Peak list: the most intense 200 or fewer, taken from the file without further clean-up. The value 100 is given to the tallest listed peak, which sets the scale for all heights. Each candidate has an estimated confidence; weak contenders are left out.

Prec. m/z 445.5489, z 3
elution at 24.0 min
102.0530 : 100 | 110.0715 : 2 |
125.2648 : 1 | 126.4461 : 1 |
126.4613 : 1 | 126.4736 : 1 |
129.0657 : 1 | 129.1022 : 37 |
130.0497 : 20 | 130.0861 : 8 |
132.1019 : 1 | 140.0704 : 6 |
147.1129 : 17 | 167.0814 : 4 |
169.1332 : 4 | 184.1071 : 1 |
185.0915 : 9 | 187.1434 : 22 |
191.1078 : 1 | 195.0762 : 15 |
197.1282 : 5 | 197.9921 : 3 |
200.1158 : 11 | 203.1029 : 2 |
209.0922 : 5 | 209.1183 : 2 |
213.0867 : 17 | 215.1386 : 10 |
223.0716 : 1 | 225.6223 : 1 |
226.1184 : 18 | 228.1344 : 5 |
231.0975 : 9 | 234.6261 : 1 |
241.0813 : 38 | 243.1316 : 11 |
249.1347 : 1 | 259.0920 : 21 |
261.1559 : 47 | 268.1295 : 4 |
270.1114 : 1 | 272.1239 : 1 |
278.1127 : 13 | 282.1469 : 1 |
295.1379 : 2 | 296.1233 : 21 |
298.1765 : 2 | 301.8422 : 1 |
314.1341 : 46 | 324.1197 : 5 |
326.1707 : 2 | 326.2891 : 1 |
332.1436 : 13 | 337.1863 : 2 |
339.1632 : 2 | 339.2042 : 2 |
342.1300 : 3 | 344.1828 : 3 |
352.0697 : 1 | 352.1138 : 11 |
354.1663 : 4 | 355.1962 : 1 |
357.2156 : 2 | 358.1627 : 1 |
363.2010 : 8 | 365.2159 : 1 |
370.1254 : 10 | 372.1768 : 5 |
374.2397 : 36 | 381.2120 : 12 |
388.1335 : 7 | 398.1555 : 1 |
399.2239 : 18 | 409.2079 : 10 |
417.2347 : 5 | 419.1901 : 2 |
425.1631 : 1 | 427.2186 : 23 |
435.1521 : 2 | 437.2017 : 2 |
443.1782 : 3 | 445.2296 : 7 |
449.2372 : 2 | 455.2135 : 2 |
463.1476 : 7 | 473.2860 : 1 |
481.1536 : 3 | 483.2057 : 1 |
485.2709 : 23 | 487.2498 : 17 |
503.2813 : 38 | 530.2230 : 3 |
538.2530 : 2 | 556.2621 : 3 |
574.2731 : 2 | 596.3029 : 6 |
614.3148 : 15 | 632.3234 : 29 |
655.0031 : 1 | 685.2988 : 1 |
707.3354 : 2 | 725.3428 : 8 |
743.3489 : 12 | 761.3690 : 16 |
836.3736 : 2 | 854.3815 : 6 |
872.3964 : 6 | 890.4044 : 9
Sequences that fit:
#1 ETTIEEEELNK: 99%
PTMs: none
Precursor mass error: -0.0 ppm
Matched intensity: 68%
Backbone bonds with an ion: 9 of 10
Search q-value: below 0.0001
Order taken from the database: E1-T2
Assignments: a1 = 102.0530 | y1-18 = 129.1022 | y1-17 = 130.0861 | y1 = 147.1129 | internal-TI-28 = 187.1434 | internal-TI-18 = 197.1282 | a2 = 203.1029 | b2-18 = 213.0867 | internal-TI = 215.1386 | internal-LN = 228.1344 | b2 = 231.0975 | internal-EE-18 = 241.0813 | internal-IE = 243.1316 | internal-EE = 259.0920 | y2 = 261.1559 | b3-18 = 314.1341 | internal-TIE-18 = 326.1707 | b3 = 332.1436 | internal-TIE = 344.1828 | y3-17 = 357.2156 | internal-EEE-18 = 370.1254 | y6-18^2 = 372.1768 | y3 = 374.2397 | internal-EEE = 388.1335 | b4-18 = 427.2186 | y7-17^2 = 437.2017 | internal-TTIE = 445.2296 | y4-18 = 485.2709 | y4 = 503.2813 | b5-18 = 556.2621 | b5 = 574.2731 | y5-18 = 614.3148 | y5 = 632.3234 | b6-18 = 685.2988 | y6-18 = 743.3489 | y6 = 761.3690 | y7-18 = 872.3964 | y7 = 890.4044

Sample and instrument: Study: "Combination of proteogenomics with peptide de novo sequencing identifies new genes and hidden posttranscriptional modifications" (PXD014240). Sample origin: Sordaria macrospora. Sample details: strain: R19027 (wild type); genotype: wild type; genome: PRJNA391581; material: mycelium; time: 7 days; medium: BMM liquid medium; method: trypsin digestion, pH 8. The protein sample was treated with trypsin for digestion.